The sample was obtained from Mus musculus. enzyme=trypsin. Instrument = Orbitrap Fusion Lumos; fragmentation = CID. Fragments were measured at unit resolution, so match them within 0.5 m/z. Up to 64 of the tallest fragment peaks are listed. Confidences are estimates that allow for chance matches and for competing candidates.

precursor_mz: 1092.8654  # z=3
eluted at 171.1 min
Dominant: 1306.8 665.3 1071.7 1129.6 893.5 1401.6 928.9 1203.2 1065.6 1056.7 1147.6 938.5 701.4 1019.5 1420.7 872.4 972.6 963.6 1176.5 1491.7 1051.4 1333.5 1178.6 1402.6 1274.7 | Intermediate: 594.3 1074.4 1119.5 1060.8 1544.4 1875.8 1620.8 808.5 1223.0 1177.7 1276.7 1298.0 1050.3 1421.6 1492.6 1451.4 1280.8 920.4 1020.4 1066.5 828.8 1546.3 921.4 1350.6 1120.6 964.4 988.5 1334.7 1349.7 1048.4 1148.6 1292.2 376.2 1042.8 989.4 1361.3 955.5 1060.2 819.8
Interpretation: (tmt)-VQHAPPEMGPQPSAEASWQFFM(ox)SDK(tmt)
Conf.: almost certain, 99%
Mods: a TMT 6/10/11-plex tag on the N-terminus, oxidation on M22 and a TMT 6/10/11-plex tag on K25 | Elemental formula: C141[13C]8H220N34[15N]2O43S2 | Matched intensity: 72% | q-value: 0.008 | Residues the ladder does not order: V1-H3, P5-E7, P10-Q11, P12-A14, S23-D24
Fragment annotation: 376.2 -> y1, 872.4 -> y5, 1019.5 -> y6, 1147.6 -> y7, 1333.5 -> y8, 1420.7 -> y9, 1491.7 -> y10, 1620.8 -> y11, 1875.8 -> y14, 938.5 -> y14++, 1051.4 -> y16++, 1306.8 -> y21++, 594.3 -> b3, 665.3 -> b4, 988.5 -> b7, 1119.5 -> b8, 1176.5 -> b9, 1401.6 -> b11, 701.4 -> b11++, 828.8 -> b14++, 893.5 -> b15++, 928.9 -> b16++, 972.6 -> b17++, 1065.6 -> b18++, 1129.6 -> b19++, 1203.2 -> b20++, 1276.7 -> b21++, 1350.6 -> b22++, 1451.4 -> b24++, 819.8 -> b14-H2O++, 963.6 -> b17-H2O++, 1056.7 -> b18-H2O++, 920.4 -> b16-NH3++ or b16-H2O++, 1020.4 -> y6 13C, 1120.6 -> b8 13C, 1177.7 -> b9 13C, 1334.7 -> y8 13C, 1402.6 -> b11 13C, 1421.6 -> y9 13C, 1492.6 -> y10 13C